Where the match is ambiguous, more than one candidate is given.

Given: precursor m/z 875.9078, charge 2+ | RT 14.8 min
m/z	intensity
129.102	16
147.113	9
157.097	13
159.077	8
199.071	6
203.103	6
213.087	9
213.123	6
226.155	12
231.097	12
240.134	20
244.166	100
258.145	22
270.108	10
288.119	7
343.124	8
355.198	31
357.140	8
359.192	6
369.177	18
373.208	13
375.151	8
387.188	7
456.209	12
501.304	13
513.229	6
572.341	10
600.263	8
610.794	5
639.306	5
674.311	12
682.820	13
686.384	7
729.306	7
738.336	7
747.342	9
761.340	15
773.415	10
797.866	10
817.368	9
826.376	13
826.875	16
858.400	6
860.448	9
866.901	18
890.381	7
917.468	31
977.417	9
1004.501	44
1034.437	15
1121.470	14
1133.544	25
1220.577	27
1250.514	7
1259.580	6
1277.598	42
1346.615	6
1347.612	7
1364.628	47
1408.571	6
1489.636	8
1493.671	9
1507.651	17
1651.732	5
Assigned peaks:
y1 +K 147.113
y2 +P 244.166
y3 +E 373.208
y4 +K 501.304
y5 +A 572.341
y6 +N 686.384
y7 +S 773.415
y8 +S 860.448
y9 +G 917.468
y10 +S 1004.501
y11 +E 1133.544
y12 +S 1220.577
y12^2 610.794
y13 +G 1277.598
y13^2 639.306
y14 +S 1364.628
y14^2 682.820
y15 +E 1493.671
y15^2 747.342
y16^2 +T 797.866
y17 +G 1651.732
y17^2 826.376
b2 +VG 157.097
b3 +T 258.145
b4 +E 387.188
b14 1250.514
b16 +KE 1507.651
y2-H2O 226.155
y3-H2O 355.198
y13-H2O 1259.580
y14-H2O 1346.615
y14-NH3 1347.612
y14-NH3^2 674.311
y15-H2O^2 738.336
y17-H2O^2 817.368
b3-H2O 240.134
b4-H2O 369.177
b5-H2O 456.209
b6-H2O 513.229
b7-H2O 600.263
b8-H2O 729.306
b16-H2O 1489.636
a2 129.102
a4 359.192
p-H2O^2 866.901
internal GT 159.077
internal TE-CO 203.103
internal TE-H2O 213.087
internal TE 231.097
internal GTE-H2O 270.108
internal GTE 288.119
internal GTES 375.151
y17^2 13C 826.875
Proposed peptide: VGTESGSESGSSNAKEPK (99%)
PTMs: none
Monoisotopic mass: 1749.8017 Da
Mass error: -0.4 ppm
Matched intensity: 89%
Bond coverage: 17 of 17
From protein: Small ribosomal subunit protein bS1m (MRPS28, Q9Y2Q9)
Location: 29-46
Order not fixed by the main ion series: none

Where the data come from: Sample species: Homo sapiens. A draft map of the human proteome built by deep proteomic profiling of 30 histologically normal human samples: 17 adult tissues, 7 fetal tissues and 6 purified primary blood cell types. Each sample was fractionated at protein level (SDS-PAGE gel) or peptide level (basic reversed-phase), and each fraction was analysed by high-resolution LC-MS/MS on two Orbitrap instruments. Sample details: clinical group: histologically normal; time: fetal; material: gut; extract: basic reversed-phase peptide fractionation; method: basic reversed-phase fractionation, LTQ Orbitrap Elite; fraction: 02. Peptide fragmentation: HCD.